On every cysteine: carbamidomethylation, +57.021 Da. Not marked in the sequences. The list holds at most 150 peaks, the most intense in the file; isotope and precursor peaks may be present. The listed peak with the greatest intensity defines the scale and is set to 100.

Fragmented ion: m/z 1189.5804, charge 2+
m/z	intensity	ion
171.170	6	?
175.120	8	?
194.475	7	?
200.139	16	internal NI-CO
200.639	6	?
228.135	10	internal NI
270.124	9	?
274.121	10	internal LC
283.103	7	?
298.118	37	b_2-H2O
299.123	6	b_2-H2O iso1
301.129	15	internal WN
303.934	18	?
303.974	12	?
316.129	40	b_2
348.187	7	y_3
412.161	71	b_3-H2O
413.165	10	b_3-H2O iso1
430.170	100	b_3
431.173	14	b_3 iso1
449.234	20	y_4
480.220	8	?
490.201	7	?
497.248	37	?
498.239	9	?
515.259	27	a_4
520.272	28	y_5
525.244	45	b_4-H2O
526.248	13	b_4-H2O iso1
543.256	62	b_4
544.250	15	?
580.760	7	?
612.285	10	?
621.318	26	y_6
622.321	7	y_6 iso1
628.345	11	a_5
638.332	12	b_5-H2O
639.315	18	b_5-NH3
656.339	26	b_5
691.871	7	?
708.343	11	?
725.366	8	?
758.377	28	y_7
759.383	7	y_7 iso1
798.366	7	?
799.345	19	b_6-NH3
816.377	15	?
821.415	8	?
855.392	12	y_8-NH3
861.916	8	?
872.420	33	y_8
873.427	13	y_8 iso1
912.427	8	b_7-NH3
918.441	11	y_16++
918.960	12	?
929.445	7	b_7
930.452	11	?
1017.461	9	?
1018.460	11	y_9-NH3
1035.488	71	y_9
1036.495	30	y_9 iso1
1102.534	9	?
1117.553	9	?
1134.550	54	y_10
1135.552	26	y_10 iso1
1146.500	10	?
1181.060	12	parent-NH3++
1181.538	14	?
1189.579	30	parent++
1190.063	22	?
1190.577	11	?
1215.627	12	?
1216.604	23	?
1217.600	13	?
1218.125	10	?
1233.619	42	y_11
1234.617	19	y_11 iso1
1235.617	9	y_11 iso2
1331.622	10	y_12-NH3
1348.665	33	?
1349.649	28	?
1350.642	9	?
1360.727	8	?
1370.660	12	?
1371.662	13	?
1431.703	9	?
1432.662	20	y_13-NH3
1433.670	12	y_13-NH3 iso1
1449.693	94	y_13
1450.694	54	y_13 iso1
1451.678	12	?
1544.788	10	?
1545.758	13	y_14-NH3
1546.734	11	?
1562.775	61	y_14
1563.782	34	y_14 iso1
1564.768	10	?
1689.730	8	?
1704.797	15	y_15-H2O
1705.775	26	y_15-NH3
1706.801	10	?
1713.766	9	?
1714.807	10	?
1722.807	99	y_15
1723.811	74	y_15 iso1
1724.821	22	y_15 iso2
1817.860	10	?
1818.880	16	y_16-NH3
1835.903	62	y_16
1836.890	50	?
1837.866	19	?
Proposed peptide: EWNILCITDVVYNHTATNSK - 0.99
PTMs: only the fixed ones
Molecular formula: C104H160N28O34S
Precursor error: +3.8 ppm
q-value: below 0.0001
Protein match: Glycogen debranching enzyme (Agl, F8VPN4)
Protein positions: 207-226
Protein's organism: Mus musculus
Precursor neutral mass: 2377.146 Da

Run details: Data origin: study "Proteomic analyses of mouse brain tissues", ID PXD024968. Sample from Mus musculus. Digestion enzyme: trypsin. The spectra come from Q Exactive HF, and fragmentation was by HCD.